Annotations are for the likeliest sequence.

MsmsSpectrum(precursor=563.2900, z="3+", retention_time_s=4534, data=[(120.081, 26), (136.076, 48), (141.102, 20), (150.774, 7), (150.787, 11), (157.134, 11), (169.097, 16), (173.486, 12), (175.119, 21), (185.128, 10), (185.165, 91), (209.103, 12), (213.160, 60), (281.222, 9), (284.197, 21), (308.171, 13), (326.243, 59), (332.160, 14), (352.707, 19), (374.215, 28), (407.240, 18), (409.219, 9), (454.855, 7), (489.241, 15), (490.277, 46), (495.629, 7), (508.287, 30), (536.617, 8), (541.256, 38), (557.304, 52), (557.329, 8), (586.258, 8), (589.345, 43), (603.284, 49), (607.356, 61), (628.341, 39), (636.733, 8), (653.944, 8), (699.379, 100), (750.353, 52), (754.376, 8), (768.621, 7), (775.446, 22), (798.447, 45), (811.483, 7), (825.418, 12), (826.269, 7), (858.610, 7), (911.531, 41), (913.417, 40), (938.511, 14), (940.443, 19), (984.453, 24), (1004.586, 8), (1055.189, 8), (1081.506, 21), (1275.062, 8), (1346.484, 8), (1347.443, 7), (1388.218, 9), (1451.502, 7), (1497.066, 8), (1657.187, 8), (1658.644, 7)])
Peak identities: 175.12 -> y1 +R; 374.22 -> y3 +AQ; 489.24 -> y4 +D; 603.28 -> y5 +N; 750.35 -> y6 +F; 913.42 -> y7 +Y; 984.45 -> y8 +A; 1081.51 -> y9 +P; 541.26 -> y9^2+; 209.10 -> b2 +HA; 308.17 -> b3 +V; 407.24 -> b4 +V; 508.29 -> b5 +T; 607.36 -> b6 +V; 352.71 -> b7^2+ +P; 775.45 -> b8 +A; 938.51 -> b9 +Y; 586.26 -> y5-NH3; 490.28 -> b5-H2O; 589.35 -> b6-H2O; 141.10 -> PA-CO internal; 169.10 -> PA internal; 332.16 -> PAY internal; 120.08 -> F immonium; 136.08 -> Y immonium
Possible identities: {"HAVVTVPAYFNDAQR": 0.99}
Chemical formula: C76H114N22O22; Error: +0.2 ppm; Share of listed intensity explained: 48%; Bond coverage: 12 of 14; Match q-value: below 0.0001; Neutral mass: 1686.848 Da; Order taken from the database: H1-A2, A13-Q14

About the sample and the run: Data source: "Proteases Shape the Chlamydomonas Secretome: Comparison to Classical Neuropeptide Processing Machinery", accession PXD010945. Species of origin: Chlamydomonas reinhardtii. Experimental condition: material: soluble secretome of mating gametes; extract: SDS-PAGE gel slice, tryptic digest. Protein cleavage by trypsin. MS/MS acquired on Orbitrap Fusion.